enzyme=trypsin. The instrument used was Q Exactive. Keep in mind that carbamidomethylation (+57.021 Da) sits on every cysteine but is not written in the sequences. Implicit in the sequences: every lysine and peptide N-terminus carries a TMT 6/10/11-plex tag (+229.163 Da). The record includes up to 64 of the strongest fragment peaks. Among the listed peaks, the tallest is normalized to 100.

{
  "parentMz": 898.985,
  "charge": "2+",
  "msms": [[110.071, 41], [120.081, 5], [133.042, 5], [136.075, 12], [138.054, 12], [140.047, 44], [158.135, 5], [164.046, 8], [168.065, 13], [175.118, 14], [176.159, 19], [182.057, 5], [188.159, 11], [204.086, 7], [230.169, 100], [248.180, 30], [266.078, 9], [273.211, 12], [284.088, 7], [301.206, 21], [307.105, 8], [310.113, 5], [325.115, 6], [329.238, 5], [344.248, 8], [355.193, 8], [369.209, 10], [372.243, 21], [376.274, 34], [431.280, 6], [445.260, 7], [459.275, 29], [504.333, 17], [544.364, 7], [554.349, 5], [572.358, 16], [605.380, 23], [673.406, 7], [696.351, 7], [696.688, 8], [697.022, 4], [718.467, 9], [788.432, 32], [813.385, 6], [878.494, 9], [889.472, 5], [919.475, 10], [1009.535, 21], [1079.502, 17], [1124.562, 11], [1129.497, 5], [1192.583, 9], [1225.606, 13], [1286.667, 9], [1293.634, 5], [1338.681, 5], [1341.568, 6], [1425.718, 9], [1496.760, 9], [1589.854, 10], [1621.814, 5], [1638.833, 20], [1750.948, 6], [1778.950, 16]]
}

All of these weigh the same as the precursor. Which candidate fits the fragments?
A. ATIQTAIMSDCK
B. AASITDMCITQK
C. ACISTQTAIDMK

Option B, AASITDMCITQK. Tally of matched b and y ions: 3 for A, 21 for B and 3 for C.

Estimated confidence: 99%
What each peak is:
376.27 → y1
504.33 → y2
605.38 → y3
718.47 → y4
878.49 → y5
1009.54 → y6
1124.56 → y7
1225.61 → y8
1338.68 → y9
1425.72 → y10
1496.76 → y11
301.21 → b1
372.24 → b2
459.28 → b3
572.36 → b4
673.41 → b5
788.43 → b6
919.48 → b7
1079.50 → b8
1192.58 → b9
1293.63 → b10
554.35 → b4-H2O
273.21 → a1
344.25 → a2
431.28 → a3
544.36 → a4
133.04 → imm(C(cam))
230.17 → cleaved tag